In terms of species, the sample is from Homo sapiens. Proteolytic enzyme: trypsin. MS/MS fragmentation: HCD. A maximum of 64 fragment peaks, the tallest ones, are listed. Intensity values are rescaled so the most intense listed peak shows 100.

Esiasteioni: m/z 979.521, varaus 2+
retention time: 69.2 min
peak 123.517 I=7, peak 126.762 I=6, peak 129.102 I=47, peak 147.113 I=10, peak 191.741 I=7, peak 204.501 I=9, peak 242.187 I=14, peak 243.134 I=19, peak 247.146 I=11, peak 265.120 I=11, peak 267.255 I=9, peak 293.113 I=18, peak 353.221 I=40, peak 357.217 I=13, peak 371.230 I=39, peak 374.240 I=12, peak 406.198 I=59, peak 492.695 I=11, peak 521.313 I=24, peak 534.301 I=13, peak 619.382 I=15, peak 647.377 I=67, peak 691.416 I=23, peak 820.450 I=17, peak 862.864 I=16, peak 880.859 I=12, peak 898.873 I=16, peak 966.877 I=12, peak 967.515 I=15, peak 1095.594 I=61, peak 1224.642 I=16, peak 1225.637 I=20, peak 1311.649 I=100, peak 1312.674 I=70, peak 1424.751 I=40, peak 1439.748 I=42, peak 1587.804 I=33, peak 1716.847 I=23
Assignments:
147.113: y1 +K
374.240: y3 +NL
521.313: y4 +F
691.416: y6 +GL
820.450: y7 +E
967.515: y8 +F
1095.594: y10 +GA
1224.642: y11 +E
1311.649: y12 +S
1424.751: y13 +I
1587.804: y14 +Y
1716.847: y15 +E
242.187: b2 +KL
371.230: b3 +E
534.301: b4 +Y
647.377: b5 +I
129.102: y1-H2O
357.217: y3-NH3
353.221: b3-H2O
619.382: a5
243.134: internal-LE
265.120: internal-EY-CO
293.113: internal-EY
406.198: internal-LEY
1225.637: y11 isotope
Call: KLEYISEGAFEGLFNLK
P(correct): 99%
Competing matches: n/a
Modified residues: none; Share of listed intensity explained: 77%; Protein: Leucine-rich repeat-containing protein 4 (LRRC4, Q9HBW1); Location: 183-199; Organism: Homo sapiens; Order not shown by the fragments: K1-L2, G8-A9, G12-L13, N15-L16